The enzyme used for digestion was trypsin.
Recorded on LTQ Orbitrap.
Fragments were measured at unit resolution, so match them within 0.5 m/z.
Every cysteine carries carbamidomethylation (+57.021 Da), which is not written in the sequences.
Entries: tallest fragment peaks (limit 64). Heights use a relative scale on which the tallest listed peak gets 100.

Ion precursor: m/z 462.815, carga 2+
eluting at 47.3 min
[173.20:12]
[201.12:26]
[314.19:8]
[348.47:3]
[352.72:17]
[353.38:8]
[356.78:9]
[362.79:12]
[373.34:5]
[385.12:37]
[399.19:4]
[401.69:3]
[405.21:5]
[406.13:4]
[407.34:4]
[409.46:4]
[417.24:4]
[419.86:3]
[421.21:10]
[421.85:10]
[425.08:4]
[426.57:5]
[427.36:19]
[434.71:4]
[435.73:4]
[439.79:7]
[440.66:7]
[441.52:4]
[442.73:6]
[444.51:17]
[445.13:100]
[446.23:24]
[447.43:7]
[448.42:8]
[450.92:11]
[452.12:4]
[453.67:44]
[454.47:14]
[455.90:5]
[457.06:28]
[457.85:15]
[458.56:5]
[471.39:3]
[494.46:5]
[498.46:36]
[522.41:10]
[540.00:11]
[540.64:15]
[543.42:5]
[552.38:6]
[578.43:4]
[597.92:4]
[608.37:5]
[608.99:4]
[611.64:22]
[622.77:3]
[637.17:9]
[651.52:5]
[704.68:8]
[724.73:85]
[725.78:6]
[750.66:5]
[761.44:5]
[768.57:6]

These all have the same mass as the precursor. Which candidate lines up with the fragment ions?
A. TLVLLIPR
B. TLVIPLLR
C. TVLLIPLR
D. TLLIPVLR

Choice C (TVLLIPLR).

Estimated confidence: 0.99
Peak labels: 385.12 [y3] | 498.46 [y4] | 611.64 [y5] | 724.73 [y6] | 362.79 [y6^2+] | 201.12 [b2] | 314.19 [b3] | 427.36 [b4] | 540.64 [b5] | 750.66 [b7] | 409.46 [b4-H2O] | 522.41 [b5-H2O] | 173.20 [a2] | 453.67 [precursor-H2O^2+] | 725.78 [y6 13C]